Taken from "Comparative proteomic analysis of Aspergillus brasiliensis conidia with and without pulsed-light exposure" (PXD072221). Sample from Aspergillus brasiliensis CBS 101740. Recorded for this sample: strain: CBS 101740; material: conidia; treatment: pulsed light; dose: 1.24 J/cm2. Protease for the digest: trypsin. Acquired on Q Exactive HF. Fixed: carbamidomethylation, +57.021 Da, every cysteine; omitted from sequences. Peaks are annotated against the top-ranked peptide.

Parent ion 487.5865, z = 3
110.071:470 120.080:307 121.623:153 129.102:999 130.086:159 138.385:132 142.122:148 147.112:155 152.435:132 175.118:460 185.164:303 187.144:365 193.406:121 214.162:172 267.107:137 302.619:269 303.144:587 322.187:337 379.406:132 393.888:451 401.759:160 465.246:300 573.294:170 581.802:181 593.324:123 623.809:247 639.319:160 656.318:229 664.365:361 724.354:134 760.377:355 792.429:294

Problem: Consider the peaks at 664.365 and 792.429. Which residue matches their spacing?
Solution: gap=128.064; residue=glutamine (Q); residue mass=128.059

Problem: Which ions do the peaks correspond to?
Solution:
y1	175.118
y2	322.187
y6	664.365
y7	792.429
y8++	465.246
y10++	573.294
y11++	623.809
a2	187.144
imm H	110.071
imm F	120.080

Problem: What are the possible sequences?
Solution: ITTSEHQAGTLFR [firm]

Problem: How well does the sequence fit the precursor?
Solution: By calculation the m/z is 487.5879, which means an error of -2.9 ppm.

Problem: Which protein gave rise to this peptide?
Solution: Hsp90 chaperone protein kinase-targeting subunit (ASPBRDRAFT_127201, A0A1L9UGQ1), residues 323 to 335.

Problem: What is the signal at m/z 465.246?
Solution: That peak, m/z 465.246, is y8++: the last 8 residues (HQAGTLFR), charge 2+.